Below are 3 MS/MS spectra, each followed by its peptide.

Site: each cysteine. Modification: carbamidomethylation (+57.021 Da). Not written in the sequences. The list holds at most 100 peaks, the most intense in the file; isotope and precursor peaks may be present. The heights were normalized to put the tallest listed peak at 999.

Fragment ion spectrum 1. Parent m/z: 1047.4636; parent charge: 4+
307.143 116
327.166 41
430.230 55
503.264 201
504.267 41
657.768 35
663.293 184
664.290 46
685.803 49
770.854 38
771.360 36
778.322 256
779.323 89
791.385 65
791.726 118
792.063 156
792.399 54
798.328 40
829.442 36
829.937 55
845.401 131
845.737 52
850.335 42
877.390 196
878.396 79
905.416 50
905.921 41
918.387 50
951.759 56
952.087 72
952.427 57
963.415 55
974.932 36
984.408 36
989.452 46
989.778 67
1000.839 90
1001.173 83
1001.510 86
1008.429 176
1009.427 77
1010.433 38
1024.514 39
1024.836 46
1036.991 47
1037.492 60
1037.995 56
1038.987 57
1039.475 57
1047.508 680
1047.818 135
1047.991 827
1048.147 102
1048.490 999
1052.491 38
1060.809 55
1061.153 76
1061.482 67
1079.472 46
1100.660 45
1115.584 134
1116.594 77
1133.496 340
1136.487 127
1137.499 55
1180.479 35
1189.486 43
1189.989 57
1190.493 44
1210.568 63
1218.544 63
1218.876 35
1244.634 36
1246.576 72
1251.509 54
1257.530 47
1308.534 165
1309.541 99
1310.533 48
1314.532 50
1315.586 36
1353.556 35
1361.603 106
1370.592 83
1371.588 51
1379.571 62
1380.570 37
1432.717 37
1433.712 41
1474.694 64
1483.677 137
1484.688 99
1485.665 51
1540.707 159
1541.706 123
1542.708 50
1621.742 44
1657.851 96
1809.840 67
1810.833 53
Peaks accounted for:
307.14  y2 +CK
503.26  y4 +PV
663.29  y5 +C
778.32  y6 +D
877.39  y7 +V
1008.43  y8 +M
1079.47  y9 +A
1136.49  y10 +G
1251.51  y11 +D
1308.53  y12 +G
1379.57  y13 +A
1189.49  y25^2
1052.49  b9
1210.57  b11 +SA
1370.59  b12 +C
685.80  b12^2
1483.68  b13 +L
1540.71  b14 +G
770.85  b14^2
1809.84  b17 +PAT
905.42  b17^2
1246.58  b25^2
1180.48  y25-H2O^2
1024.51  a9
327.17  internal-GPAT
504.27  y4 13C
664.29  y5 13C
771.36  b14^2 13C
779.32  y6 13C
878.40  y7 13C
905.92  b17^2 13C
1009.43  y8 13C
1010.43  y8 13C2
1137.50  y10 13C
1189.99  y25^2 13C
1190.49  y25^2 13C2
1309.54  y12 13C
1310.53  y12 13C2
1371.59  b12 13C
1380.57  y13 13C
1484.69  b13 13C
1541.71  b14 13C
1542.71  b14 13C2
1810.83  b17 13C
Peptide call: LLPCLHSACSACLGPATPAAANNSGDGGSAGDGAMVDCPVCK [very high, 99%]

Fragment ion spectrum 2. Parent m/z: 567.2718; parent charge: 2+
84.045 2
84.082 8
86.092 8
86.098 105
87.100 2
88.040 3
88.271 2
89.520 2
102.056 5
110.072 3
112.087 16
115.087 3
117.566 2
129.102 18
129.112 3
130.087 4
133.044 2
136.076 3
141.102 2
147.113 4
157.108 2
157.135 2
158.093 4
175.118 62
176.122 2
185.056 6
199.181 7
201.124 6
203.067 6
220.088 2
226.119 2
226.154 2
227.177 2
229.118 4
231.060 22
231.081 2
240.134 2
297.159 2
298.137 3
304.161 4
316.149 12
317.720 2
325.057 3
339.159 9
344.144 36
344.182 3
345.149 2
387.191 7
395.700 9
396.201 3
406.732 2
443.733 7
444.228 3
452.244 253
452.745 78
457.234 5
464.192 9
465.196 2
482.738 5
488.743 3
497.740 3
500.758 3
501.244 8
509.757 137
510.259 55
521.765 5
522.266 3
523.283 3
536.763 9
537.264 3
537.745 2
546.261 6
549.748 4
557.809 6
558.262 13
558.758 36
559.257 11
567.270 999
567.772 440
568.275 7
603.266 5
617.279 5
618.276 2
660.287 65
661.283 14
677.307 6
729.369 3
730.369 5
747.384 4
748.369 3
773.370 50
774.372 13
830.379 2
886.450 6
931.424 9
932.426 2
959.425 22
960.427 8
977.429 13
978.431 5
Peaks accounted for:
175.12  y1 +R
304.16  y2 +E
464.19  y3 +C
677.31  y5 +GR
339.16  y5^2
395.70  y6^2 +L
452.24  y7^2 +I
509.76  y8^2 +D
231.06  b2 +DD
344.14  b3 +I
457.23  b4 +L
830.38  b7 +GRC
959.43  b8 +E
157.11  y1-H2O
158.09  y1-NH3
603.27  y4-NH3
660.29  y5-NH3
773.37  y6-NH3
387.19  y6-NH3^2
886.45  y7-NH3
443.73  y7-NH3^2
500.76  y8-H2O^2
501.24  y8-NH3^2
88.04  a1
203.07  a2
316.15  a3
931.42  a8
558.26  p-H2O^2
558.76  p-NH3^2
567.27  p^2
199.18  internal-IL-CO
201.12  internal-DI-CO
227.18  internal-IL
229.12  internal-DI
84.05  Imm-E-H2O
86.10  Imm-L/I
102.06  Imm-E
112.09  Imm-R-NH3
129.11  Imm-R
133.04  Imm-C(cam)
87.10  Imm-L/I 13C
176.12  y1 13C
345.15  b3 13C
396.20  y6^2 13C
444.23  y7-NH3^2 13C
452.75  y7^2 13C
465.20  y3 13C
510.26  y8^2 13C
559.26  p-NH3^2 13C
567.77  p^2 13C
568.28  p^2 13C2
661.28  y5-NH3 13C
774.37  y6-NH3 13C
932.43  a8 13C
960.43  b8 13C
Peptide call: DDILGRCER [very high, 99%]

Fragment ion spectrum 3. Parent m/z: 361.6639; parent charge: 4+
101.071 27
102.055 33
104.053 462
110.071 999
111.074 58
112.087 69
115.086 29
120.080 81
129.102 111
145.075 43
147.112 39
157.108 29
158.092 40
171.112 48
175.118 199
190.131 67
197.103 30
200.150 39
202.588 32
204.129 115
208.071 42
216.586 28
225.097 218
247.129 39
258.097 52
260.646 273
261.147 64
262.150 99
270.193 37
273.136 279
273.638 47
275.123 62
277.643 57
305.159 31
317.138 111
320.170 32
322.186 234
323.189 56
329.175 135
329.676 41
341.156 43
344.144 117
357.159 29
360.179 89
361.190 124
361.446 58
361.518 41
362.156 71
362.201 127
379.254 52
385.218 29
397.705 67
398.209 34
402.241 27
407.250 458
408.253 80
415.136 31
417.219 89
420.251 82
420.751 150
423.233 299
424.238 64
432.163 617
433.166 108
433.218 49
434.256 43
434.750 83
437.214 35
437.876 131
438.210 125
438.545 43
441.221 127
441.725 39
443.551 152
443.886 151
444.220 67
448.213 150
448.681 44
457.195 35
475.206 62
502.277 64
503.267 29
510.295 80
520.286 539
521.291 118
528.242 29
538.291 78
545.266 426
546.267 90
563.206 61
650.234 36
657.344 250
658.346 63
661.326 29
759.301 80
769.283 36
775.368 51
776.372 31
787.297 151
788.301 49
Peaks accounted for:
175.12  y1 +R
322.19  y2 +F
423.23  y3 +T
520.29  y4 +P
260.65  y4^2
657.34  y5 +H
329.18  y5^2
397.71  y6^2 +H
441.22  y7^2 +S
317.14  b2 +RC
432.16  b3 +D
216.59  b3^2
563.21  b4 +M
650.23  b5 +S
787.30  b6 +H
157.11  y1-H2O
158.09  y1-NH3
305.16  y2-NH3
502.28  y4-H2O
320.17  y5-H2O^2
415.14  b3-NH3
208.07  b3-NH3^2
769.28  b6-H2O
759.30  a6
357.16  p-H2O^4
197.10  internal-SH-CO
225.10  internal-SH
247.13  internal-HH-CO
275.12  internal-HH
344.14  internal-SHH-H2O
362.16  internal-SHH
104.05  Imm-M
110.07  Imm-H
112.09  Imm-R-NH3
120.08  Imm-F
111.07  Imm-H 13C
261.15  y4^2 13C
323.19  y2 13C
329.68  y5^2 13C
398.21  y6^2 13C
424.24  y3 13C
433.17  b3 13C
441.73  y7^2 13C
521.29  y4 13C
658.35  y5 13C
788.30  b6 13C
Peptide call: RCDMSHHPTFR [very high, 99%]

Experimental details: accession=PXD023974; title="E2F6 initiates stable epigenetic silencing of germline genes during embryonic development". Sample: Mus musculus. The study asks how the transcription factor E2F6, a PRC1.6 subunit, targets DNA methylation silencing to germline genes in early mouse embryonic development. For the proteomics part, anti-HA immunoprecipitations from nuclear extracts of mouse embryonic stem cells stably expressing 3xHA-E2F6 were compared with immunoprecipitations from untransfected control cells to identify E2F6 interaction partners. The mass spectrometer was Q Exactive Plus.